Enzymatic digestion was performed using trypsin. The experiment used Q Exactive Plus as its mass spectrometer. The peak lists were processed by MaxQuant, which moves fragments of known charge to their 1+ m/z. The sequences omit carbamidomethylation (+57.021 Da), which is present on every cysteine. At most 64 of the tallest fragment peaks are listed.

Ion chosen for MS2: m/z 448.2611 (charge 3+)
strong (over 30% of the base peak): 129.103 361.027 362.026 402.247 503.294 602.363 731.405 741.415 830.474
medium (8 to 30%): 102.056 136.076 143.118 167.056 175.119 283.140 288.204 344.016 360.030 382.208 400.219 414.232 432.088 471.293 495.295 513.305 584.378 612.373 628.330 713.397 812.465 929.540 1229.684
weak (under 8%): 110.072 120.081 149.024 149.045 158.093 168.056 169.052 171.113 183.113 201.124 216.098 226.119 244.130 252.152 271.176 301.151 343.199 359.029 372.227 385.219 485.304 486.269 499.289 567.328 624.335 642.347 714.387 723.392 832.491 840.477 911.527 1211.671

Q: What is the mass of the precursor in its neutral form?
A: From (m/z − 1.00728) × 3 we get 1341.761 Da.

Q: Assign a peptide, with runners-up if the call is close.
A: LGDKVVEVTNLR (confidence 99%)

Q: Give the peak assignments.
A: {"175.119": "y1", "288.204": "y2", "402.247": "y3", "503.294": "y4", "252.152": "y4^2+", "602.363": "y5", "731.405": "y6", "830.474": "y7", "929.540": "y8", "1229.684": "y11", "171.113": "b2", "414.232": "b4", "513.305": "b5", "612.373": "b6", "741.415": "b7", "840.477": "b8", "158.093": "y1-NH3", "271.176": "y2-NH3", "385.219": "y3-NH3", "486.269": "y4-NH3", "713.397": "y6-H2O", "812.465": "y7-H2O", "911.527": "y8-H2O", "1211.671": "y11-H2O", "495.295": "b5-H2O", "143.118": "a2", "584.378": "a6", "183.113": "int(VT-H2O)", "201.124": "int(VT)", "216.098": "int(TN)", "244.130": "int(DK)", "301.151": "int(GDK)", "343.199": "int(DKV)", "400.219": "int(GDKV)", "102.056": "imm E"}

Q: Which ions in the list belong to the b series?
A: b2, b4, b5, b6, b7 and b8.

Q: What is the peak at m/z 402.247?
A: m/z: 402.247 | Ion: y3 | Description: the last 3 residues (NLR), charge 1+

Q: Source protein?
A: Energy-dependent translational throttle protein EttA (yjjK, A0A156Q2S1), residues 319 to 330 (not unique: other genes encoding it, 1).